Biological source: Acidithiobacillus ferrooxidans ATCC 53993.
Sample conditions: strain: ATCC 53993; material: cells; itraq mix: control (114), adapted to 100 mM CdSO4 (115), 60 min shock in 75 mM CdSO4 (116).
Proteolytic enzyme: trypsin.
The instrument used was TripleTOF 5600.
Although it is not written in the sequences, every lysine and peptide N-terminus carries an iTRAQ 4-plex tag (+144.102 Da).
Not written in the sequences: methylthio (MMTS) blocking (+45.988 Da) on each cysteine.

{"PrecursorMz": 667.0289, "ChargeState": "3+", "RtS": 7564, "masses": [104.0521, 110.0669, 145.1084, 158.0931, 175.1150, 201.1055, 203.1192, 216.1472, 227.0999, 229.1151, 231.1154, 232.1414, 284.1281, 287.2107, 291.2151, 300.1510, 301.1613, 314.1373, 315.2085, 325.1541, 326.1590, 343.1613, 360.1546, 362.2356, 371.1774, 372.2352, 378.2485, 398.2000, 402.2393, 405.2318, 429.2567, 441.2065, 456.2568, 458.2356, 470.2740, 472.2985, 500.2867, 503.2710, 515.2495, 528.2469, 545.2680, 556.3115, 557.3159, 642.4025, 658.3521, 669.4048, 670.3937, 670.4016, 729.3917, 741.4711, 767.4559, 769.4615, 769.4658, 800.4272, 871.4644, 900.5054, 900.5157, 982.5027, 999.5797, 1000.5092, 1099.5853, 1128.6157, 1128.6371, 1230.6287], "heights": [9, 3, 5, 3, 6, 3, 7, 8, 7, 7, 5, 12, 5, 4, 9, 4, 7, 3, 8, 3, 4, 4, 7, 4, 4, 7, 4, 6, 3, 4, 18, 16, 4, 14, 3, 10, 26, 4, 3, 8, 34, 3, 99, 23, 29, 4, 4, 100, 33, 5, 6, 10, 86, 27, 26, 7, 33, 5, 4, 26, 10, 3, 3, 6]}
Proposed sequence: AVGGAGLVMVEAAAISPEGR
Match probability: 99%
Monoisotopic mass: 1998.0690 Da | Mass error: -2.1 ppm | Share of listed intensity explained: 78% | Cleavages seen: 16 of 19 | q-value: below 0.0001 | Protein's organism: Acidithiobacillus ferrooxidans | Observed mass: 1998.065 Da | Stretches of unproven order: V2-G3, P17-E18, G19-R20
Fragment ions:
| m/z | ion |
|---|---|
| 104.0521 | Imm-M |
| 145.1084 | cleaved tag |
| 158.0931 | y1-NH3+ |
| 216.1472 | b1+ |
| 231.1154 | internal VM |
| 232.1414 | y2+ |
| 314.1373 | internal SPE |
| 343.1613 | internal EAAA |
| 372.2352 | b3+ |
| 429.2567 | b4+ |
| 441.2065 | y4-NH3+ |
| 458.2356 | y4+ |
| 472.2985 | a5+ |
| 500.2867 | b5+ |
| 528.2469 | y5-NH3+ |
| 545.2680 | y5+ |
| 557.3159 | b6+ |
| 642.4025 | a7+ |
| 658.3521 | y6+ |
| 670.4016 | b7+ |
| 729.3917 | y7+ |
| 741.4711 | a8+ |
| 769.4658 | b8+ |
| 800.4272 | y8+ |
| 871.4644 | y9+ |
| 900.5054 | b9+ |
| 982.5027 | y10-H2O+ |
| 999.5797 | b10+ |
| 1000.5092 | y10+ |
| 1099.5853 | y11+ |
| 1128.6157 | b11+ |
| 1230.6287 | y12+ |